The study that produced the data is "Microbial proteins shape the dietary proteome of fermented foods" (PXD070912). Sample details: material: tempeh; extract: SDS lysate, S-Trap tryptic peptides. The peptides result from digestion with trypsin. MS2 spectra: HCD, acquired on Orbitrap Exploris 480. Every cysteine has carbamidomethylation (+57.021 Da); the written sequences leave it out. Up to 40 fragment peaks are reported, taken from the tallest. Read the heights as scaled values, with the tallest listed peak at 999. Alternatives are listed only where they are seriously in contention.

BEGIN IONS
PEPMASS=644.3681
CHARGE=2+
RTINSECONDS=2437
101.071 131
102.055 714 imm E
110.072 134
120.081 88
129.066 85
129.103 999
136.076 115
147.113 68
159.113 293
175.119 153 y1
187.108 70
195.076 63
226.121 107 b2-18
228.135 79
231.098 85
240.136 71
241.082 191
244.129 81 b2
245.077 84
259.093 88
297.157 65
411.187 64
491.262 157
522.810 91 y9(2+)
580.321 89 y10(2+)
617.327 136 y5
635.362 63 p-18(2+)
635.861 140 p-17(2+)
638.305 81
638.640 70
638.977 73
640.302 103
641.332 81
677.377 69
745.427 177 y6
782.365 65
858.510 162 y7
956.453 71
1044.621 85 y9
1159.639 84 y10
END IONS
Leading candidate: KDSVLKAELER (99%)
Formula: C55H98N16O19
Theoretical neutral mass: 1286.7194 Da
Matched intensity: 37%
Backbone bonds with an ion: 6 of 10
Neutral mass: 1286.722 Da
Order not fixed by the main ion series: S3-V4, A7-E10